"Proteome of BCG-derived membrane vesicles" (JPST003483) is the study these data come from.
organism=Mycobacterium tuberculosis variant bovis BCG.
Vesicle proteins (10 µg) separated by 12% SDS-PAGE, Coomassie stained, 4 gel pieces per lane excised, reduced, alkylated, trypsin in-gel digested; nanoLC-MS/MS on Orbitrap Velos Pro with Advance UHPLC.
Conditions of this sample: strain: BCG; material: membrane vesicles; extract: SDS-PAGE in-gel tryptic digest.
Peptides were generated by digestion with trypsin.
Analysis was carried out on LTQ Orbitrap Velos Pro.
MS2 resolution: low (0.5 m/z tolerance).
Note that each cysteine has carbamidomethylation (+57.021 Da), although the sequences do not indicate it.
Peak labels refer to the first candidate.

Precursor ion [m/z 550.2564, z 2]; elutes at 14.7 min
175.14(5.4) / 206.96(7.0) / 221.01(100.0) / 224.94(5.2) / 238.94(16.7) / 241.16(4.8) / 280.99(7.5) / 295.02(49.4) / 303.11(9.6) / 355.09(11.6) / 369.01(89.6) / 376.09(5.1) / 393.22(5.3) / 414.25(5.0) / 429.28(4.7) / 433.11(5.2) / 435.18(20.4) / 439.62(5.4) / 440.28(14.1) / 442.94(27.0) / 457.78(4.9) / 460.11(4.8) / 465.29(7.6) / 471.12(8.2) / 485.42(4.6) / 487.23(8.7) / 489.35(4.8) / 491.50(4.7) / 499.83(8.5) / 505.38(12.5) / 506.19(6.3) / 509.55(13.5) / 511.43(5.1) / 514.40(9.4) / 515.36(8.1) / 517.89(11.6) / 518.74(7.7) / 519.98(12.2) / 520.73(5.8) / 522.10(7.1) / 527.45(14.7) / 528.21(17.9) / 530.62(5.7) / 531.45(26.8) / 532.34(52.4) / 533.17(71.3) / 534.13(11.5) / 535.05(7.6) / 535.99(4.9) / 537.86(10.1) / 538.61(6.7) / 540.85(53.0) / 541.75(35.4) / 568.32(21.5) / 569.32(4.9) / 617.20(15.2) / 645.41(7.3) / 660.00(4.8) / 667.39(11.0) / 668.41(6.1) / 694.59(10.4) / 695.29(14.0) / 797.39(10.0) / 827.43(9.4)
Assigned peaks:
y1 +R: 175.14
y2 +Q: 303.11
y3 +H: 440.28
y4 +Q: 568.32
y5 +V: 667.39
y6 +C: 827.43
y6++: 414.25
y8++ +GN: 499.83
b4: 433.11
b5 +V: 532.34
b7 +QH: 797.39
precursor-H2O++: 540.85
y4 isotope: 569.32
y5 isotope: 668.41
Ranked matches:
1. TGNCVQHQR (0.99)
Modified residues: only the fixed ones | Molecular formula: C42H70N18O15S | Theoretical neutral mass: 1098.4989 Da | Precursor error: -0.6 ppm | Cleavages seen: 7 of 8 | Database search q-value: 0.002 | Protein match: Small ribosomal subunit protein bS18A (rpsR1, P9WH49) | Residues: 54-62 | Residues whose order the peaks leave open: G2-N3